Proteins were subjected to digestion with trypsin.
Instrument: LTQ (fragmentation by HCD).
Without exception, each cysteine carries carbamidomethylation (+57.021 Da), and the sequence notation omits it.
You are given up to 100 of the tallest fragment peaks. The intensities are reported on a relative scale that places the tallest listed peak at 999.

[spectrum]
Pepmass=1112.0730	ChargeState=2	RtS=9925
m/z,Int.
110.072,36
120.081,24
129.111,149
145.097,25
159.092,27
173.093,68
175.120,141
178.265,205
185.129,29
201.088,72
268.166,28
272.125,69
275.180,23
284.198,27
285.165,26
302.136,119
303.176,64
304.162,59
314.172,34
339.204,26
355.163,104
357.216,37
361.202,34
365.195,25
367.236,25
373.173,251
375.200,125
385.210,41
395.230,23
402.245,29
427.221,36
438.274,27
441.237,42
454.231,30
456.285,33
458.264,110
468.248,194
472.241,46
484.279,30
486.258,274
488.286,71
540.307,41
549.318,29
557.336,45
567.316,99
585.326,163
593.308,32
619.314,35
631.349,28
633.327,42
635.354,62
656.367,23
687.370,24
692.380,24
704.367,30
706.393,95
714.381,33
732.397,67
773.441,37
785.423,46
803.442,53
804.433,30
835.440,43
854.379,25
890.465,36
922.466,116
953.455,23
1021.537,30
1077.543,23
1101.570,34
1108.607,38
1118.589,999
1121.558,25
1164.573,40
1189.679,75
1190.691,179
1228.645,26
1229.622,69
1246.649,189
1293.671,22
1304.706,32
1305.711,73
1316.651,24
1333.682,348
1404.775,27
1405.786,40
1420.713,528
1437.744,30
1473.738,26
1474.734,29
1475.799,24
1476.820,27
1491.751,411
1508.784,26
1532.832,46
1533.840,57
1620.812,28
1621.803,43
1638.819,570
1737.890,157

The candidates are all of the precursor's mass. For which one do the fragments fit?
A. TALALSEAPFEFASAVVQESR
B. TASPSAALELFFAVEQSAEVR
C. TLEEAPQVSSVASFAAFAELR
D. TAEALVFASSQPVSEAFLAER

D, sequence TAEALVFASSQPVSEAFLAER. Count of matched b and y ions: 4 for A, 3 for B, 4 for C and 23 for D.

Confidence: almost certain
Matched peaks:
m/z 120.081: imm F
m/z 145.097: a2
m/z 173.093: b2
m/z 175.120: y1
m/z 185.129: internal AL
m/z 201.088: internal AE
m/z 272.125: internal AEA
m/z 284.198: internal ALV
m/z 302.136: b3
m/z 304.162: y2
m/z 314.172: internal EAL
m/z 355.163: b4-H2O
m/z 373.173: b4
m/z 375.200: y3
m/z 385.210: internal AEAL
m/z 458.264: a5
m/z 468.248: b5-H2O
m/z 486.258: b5
m/z 488.286: y4
m/z 567.316: b6-H2O
m/z 585.326: b6
m/z 635.354: y5
m/z 706.393: y6
m/z 714.381: b7-H2O
m/z 732.397: b7
m/z 785.423: b8-H2O
m/z 835.440: y7
m/z 890.465: b9
m/z 922.466: y8
m/z 1021.537: y9
m/z 1101.570: y10-NH3
m/z 1118.589: y10
m/z 1228.645: y11-H2O
m/z 1229.622: y11-NH3
m/z 1246.649: y11
m/z 1316.651: y12-NH3
m/z 1333.682: y12
m/z 1420.713: y13
m/z 1473.738: y14-H2O
m/z 1474.734: y14-NH3
m/z 1491.751: y14
m/z 1620.812: y15-H2O
m/z 1621.803: y15-NH3
m/z 1638.819: y15
m/z 1737.890: y16